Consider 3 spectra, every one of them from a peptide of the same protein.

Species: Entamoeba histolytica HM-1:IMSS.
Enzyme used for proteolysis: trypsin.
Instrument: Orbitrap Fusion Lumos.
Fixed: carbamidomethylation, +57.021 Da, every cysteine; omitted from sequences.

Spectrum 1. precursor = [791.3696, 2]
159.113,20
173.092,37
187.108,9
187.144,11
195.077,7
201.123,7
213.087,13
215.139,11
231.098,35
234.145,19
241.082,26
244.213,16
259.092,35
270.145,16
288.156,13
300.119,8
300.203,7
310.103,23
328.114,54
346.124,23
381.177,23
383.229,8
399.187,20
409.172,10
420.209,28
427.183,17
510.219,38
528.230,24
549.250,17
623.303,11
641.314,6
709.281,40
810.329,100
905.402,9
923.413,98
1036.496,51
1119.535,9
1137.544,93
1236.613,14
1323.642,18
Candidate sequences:
1. EESVTLLTCEGESK (99%)
Marked peaks:
mz,ion
159.113,internal SV-CO
187.108,internal SV
187.144,internal TL-CO
201.123,internal VT
215.139,internal TL
231.098,a2
234.145,y2
241.082,b2-H2O
259.092,b2
270.145,internal SVT-H2O
288.156,internal SVT
328.114,b3-H2O
346.124,b3
420.209,y4
427.183,b4-H2O
528.230,b5-H2O
549.250,y5
641.314,b6-H2O
709.281,y6
810.329,y7
905.402,y8-H2O
923.413,y8
1036.496,y9
1119.535,y10-H2O
1137.544,y10
1236.613,y11
1323.642,y12

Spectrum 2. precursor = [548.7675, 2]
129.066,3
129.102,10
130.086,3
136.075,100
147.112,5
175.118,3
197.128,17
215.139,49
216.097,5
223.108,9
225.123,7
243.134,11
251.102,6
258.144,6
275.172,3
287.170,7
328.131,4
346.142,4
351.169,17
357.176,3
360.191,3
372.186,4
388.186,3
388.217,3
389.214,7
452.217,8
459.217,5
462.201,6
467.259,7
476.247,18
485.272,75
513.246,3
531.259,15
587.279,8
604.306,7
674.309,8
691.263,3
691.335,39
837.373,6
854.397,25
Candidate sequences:
1. ELYSQSNQK (99%)
Marked peaks:
mz,ion
129.102,y1-H2O
130.086,y1-NH3
136.075,imm. Y
147.112,y1
215.139,a2
216.097,internal SQ
223.108,internal YS-CO
225.123,b2-H2O
243.134,b2
251.102,internal YS
258.144,y2-NH3
275.172,y2
372.186,y3-NH3
388.186,b3-H2O
389.214,y3
459.217,y4-NH3
476.247,y4
587.279,y5-NH3
604.306,y5
674.309,y6-NH3
691.335,y6
837.373,y7-NH3
854.397,y7

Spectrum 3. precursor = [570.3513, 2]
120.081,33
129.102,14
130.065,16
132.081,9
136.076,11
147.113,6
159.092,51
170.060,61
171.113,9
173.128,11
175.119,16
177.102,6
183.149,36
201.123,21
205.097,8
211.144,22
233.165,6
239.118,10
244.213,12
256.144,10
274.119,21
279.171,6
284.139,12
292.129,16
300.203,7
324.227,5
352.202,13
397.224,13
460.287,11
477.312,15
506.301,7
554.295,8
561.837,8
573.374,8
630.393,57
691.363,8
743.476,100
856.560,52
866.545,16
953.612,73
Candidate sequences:
1. WPILGLSVVR (99%)
Marked peaks:
mz,ion
159.092,imm. W
171.113,internal LG
173.128,internal LS-CO
175.119,y1
183.149,internal PI-CO
201.123,internal LS
211.144,internal PI
256.144,a2
284.139,b2
324.227,internal PIL
397.224,b3
460.287,y4
477.312,y9++
561.837,p-NH3++
573.374,y5
630.393,y6
743.476,y7
856.560,y8
953.612,y9

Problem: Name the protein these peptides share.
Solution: Nucleoside transporter, putative (EHI_169580, C4M8V2).

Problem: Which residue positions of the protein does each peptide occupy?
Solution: ELYSQSNQK (182-190), EESVTLLTCEGESK (191-204), WPILGLSVVR (282-291).

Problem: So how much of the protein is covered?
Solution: The protein has 379 residues and they cover 33 of them (9%).